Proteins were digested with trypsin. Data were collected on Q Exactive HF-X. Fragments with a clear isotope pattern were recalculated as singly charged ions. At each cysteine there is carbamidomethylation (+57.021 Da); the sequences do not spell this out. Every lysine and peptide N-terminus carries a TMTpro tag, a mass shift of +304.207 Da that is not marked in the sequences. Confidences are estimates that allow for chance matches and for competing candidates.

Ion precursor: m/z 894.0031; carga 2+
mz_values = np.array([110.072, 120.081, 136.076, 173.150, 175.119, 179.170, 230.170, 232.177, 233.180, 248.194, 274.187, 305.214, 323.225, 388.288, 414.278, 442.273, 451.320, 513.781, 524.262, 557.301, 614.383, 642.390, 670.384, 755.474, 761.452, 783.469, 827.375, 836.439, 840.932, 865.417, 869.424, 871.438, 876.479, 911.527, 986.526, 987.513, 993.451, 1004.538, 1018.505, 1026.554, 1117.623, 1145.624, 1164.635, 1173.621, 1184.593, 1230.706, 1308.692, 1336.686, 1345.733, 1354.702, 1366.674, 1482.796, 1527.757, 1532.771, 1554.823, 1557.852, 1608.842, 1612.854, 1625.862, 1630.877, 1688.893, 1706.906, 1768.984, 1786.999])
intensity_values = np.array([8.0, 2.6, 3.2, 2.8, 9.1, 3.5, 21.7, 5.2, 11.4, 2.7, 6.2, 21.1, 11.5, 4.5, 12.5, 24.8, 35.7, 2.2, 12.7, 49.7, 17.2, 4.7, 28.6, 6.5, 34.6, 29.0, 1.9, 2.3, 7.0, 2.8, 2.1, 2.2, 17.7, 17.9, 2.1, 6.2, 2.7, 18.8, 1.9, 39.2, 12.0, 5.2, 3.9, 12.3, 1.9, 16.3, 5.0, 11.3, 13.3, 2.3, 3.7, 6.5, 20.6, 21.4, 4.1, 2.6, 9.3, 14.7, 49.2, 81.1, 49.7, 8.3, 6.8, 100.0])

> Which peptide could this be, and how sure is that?
HDLLQDFYK (99%)

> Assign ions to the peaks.
110.072	imm(H)
120.081	imm(F)
136.076	imm(Y)
305.214	intact tag
414.278	a1
442.273	b1
451.320	y1
513.781	b6^2+
557.301	b2
614.383	y2
642.390	a3
670.384	b3
755.474	a4
761.452	y3
783.469	b4
876.479	y4
911.527	b5
986.526	y5-H2O
987.513	y5-NH3
1004.538	y5
1026.554	b6
1117.623	y6
1145.624	a7
1173.621	b7
1230.706	y7
1308.692	a8
1336.686	b8
1345.733	y8
1786.999	parent

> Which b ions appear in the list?
b1, b2, b3, b4, b5, b6, b7 and b8.

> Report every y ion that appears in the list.
y1, y2, y3, y4, y5, y6, y7 and y8.

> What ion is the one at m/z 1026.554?
The ion at m/z 1026.554 is b6, corresponding to the first 6 residues (HDLLQD), charge 1+.

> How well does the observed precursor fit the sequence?
Compared with the calculated m/z (894.0028), the error amounts to +0.3 ppm.